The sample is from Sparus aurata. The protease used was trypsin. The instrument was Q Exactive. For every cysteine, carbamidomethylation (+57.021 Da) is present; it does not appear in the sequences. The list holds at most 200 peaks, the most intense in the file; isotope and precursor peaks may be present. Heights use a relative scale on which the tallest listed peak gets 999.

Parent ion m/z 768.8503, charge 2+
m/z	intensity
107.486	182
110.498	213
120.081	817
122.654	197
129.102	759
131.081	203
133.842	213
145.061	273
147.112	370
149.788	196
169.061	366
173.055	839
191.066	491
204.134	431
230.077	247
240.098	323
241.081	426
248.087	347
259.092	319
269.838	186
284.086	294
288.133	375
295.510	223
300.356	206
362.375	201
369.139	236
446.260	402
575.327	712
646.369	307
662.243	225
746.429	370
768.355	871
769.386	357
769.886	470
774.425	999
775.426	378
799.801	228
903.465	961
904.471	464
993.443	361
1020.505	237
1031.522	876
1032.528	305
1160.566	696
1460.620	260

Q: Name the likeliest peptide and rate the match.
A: ASFLRAQEQEEGDG
Match probability: 99%

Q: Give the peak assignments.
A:
191.066 → y2
248.087 → y3
575.327 → b5
646.369 → b6
774.425 → b7
903.465 → b8
1031.522 → b9
1160.566 → b10
173.055 → y2-H2O
230.077 → y3-H2O
288.133 → b3-H2O
131.081 → a2
746.429 → a7
241.081 → int. EE-H2O
259.092 → int. EE
120.081 → F immonium
775.426 → b7 iso1
904.471 → b8 iso1
1032.528 → b9 iso1

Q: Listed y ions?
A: y2 and y3.

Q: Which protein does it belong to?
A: Large ribosomal subunit protein uL18 (RPL5, A0A671XQT6), residues 285 to 298.

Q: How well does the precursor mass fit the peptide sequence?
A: Calc. m/z 768.8499, error +0.5 ppm.